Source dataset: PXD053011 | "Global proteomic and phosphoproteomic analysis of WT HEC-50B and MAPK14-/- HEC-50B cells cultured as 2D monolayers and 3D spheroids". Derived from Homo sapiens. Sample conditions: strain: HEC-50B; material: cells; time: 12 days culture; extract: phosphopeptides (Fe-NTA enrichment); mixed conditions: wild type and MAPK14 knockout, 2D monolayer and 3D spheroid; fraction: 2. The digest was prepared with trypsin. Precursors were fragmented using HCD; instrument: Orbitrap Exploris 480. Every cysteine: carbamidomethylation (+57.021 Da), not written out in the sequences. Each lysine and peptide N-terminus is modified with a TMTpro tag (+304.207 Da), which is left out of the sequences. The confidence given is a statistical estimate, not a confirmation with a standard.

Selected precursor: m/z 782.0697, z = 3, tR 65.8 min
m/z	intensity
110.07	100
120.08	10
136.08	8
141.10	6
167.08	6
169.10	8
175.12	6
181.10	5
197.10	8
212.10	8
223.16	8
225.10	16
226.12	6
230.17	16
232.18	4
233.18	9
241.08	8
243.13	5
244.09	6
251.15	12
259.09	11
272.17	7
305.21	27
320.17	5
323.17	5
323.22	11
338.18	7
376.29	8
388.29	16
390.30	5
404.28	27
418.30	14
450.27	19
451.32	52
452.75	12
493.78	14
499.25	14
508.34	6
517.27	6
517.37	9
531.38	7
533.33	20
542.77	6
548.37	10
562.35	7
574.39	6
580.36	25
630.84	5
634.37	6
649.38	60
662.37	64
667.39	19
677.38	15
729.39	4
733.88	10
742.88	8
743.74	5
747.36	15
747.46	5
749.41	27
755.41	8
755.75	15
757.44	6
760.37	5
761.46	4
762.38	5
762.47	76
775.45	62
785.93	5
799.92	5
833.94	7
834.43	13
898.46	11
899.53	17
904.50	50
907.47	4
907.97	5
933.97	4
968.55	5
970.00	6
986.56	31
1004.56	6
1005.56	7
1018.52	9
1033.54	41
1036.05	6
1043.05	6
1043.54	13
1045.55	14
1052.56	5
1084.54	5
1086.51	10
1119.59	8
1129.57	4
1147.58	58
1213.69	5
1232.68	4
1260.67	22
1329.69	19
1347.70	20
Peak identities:
* 451.32 = y1
* 580.36 = y2
* 747.36 = y3
* 499.25 = y5^2
* 1084.54 = y6
* 542.77 = y6^2
* 404.28 = b1
* 533.33 = b2
* 662.37 = b3
* 775.45 = b4
* 904.50 = b5
* 1033.54 = b6
* 1147.58 = b7
* 1260.67 = b8
* 1347.70 = b9
* 742.88 = b10^2
* 562.35 = y2-H2O
* 649.38 = y3-H3PO4
* 762.47 = y4-H3PO4
* 899.53 = y5-H3PO4
* 450.27 = y5-H3PO4^2
* 986.56 = y6-H3PO4
* 493.78 = y6-H3PO4^2
* 1213.69 = y8-H3PO4
* 757.44 = b4-H2O
* 1129.57 = b7-H2O
* 1329.69 = b9-H2O
* 733.88 = b10-H2O^2
* 833.94 = b12-H3PO4^2
* 898.46 = b13-H3PO4^2
* 376.29 = a1
* 634.37 = a3
* 747.46 = a4
* 1119.59 = a7
* 749.41 = precursor-H3PO4^3
* 197.10 = SH-CO internal
* 223.16 = HL-CO internal
* 225.10 = SH internal
* 241.08 = EE-H2O internal
* 243.13 = EL internal
* 244.09 = EN internal
* 251.15 = HL internal
* 259.09 = EE internal
* 320.17 = ISH-H2O internal
* 338.18 = ISH internal
* 110.07 = immonium H
* 305.21 = intact tag
* 834.43 = b12-H3PO4^2 13C
Shortlist:
#1 VEELEENISHLS[+79.9663]EK (99%)
Chemical formula: C86[13C]14H165N20[15N]4O37P | Calculated mass: 2343.1856 Da | Share of listed intensity explained: 72% | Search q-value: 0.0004 | Residues whose order the peaks leave open: none